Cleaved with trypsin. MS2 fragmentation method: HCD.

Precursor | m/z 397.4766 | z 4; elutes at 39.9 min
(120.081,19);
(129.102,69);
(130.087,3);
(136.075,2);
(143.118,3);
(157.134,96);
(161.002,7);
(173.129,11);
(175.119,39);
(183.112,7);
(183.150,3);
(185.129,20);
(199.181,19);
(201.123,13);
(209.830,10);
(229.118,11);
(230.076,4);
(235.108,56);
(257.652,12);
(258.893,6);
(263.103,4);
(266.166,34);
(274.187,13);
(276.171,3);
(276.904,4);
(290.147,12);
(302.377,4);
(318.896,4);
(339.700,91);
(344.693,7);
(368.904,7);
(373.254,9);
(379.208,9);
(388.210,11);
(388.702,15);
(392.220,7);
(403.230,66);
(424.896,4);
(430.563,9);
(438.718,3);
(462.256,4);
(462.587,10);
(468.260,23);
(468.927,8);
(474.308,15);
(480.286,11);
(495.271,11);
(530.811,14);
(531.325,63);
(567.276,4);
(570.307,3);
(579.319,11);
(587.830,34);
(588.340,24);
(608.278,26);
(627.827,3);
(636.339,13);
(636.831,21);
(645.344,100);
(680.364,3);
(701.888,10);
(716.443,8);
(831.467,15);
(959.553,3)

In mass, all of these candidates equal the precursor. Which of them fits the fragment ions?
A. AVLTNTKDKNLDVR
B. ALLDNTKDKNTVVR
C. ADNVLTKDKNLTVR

Option: B; peptide: ALLDNTKDKNTVVR. A count of matched b and y ions gives 2 for A, 17 for B and 2 for C.

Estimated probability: 99%
Ions assigned: a2 at 157.134; int. TV-CO at 173.129; y1 at 175.119; int. TV-H2O at 183.112; b2 at 185.129; int. TV at 201.123; int. LD at 229.118; int. DN at 230.076; y2 at 274.187; y3 at 373.254; y10+++ at 392.220; y11+++ at 430.563; y12+++ at 468.260; y4 at 474.308; y8++ at 480.286; y9++ at 530.811; y10-NH3++ at 579.319; y10++ at 587.830; y5 at 588.340; y11-H2O++ at 636.339; y11-NH3++ at 636.831; y11++ at 645.344; y12++ at 701.888; y6 at 716.443; y7 at 831.467; y8 at 959.553